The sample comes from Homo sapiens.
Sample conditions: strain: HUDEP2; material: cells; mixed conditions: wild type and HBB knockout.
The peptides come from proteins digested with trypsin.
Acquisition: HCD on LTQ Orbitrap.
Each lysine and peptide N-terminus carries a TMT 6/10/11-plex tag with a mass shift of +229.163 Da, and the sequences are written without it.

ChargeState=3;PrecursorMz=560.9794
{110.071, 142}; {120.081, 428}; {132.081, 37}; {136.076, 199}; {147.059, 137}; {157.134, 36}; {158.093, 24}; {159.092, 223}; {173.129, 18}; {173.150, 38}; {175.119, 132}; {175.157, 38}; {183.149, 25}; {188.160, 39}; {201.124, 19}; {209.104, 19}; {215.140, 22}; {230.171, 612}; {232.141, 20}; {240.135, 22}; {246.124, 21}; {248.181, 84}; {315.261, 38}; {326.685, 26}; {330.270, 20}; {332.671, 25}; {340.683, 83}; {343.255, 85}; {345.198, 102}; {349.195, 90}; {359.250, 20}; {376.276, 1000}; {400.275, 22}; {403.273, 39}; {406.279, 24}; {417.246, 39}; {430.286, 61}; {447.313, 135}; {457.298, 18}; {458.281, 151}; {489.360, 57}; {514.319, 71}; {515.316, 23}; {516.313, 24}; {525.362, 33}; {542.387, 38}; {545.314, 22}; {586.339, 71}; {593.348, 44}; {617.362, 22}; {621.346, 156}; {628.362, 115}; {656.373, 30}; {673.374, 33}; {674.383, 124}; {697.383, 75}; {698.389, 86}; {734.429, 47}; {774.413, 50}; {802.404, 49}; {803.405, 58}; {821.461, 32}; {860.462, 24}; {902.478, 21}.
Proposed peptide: DLYLSWGTVLER [0.99]
Chemical formula: C75[13C]4H122N17[15N]O22 | Precursor mass error: +4.6 ppm | Bonds covered: 10 of 11 | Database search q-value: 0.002 | Neutral mass: 1679.916 Da
Fragment annotation:
{110.071, 142} = unknown; {120.081, 428} = unknown; {132.081, 37} = unknown; {136.076, 199} = imm(Y); {147.059, 137} = unknown; {157.134, 36} = unknown; {158.093, 24} = y1-NH3; {159.092, 223} = imm(W); {173.129, 18} = unknown; {173.150, 38} = unknown; {175.119, 132} = y1; {175.157, 38} = unknown; {183.149, 25} = unknown; {188.160, 39} = unknown; {201.124, 19} = unknown; {209.104, 19} = unknown; {215.140, 22} = unknown; {230.171, 612} = intact tag; {232.141, 20} = unknown; {240.135, 22} = unknown; {246.124, 21} = unknown; {248.181, 84} = unknown; {315.261, 38} = unknown; {326.685, 26} = unknown; {330.270, 20} = unknown; {332.671, 25} = unknown; {340.683, 83} = unknown; {343.255, 85} = unknown; {345.198, 102} = b1; {349.195, 90} = unknown; {359.250, 20} = unknown; {376.276, 1000} = unknown; {400.275, 22} = unknown; {403.273, 39} = unknown; {406.279, 24} = unknown; {417.246, 39} = y3; {430.286, 61} = a2; {447.313, 135} = unknown; {457.298, 18} = unknown; {458.281, 151} = b2; {489.360, 57} = unknown; {514.319, 71} = unknown; {515.316, 23} = unknown; {516.313, 24} = y4; {525.362, 33} = unknown; {542.387, 38} = unknown; {545.314, 22} = unknown; {586.339, 71} = unknown; {593.348, 44} = a3; {617.362, 22} = y5; {621.346, 156} = b3; {628.362, 115} = unknown; {656.373, 30} = y6-H2O; {673.374, 33} = unknown; {674.383, 124} = y6; {697.383, 75} = unknown; {698.389, 86} = unknown; {734.429, 47} = b4; {774.413, 50} = unknown; {802.404, 49} = unknown; {803.405, 58} = unknown; {821.461, 32} = b5; {860.462, 24} = y7; {902.478, 21} = unknown.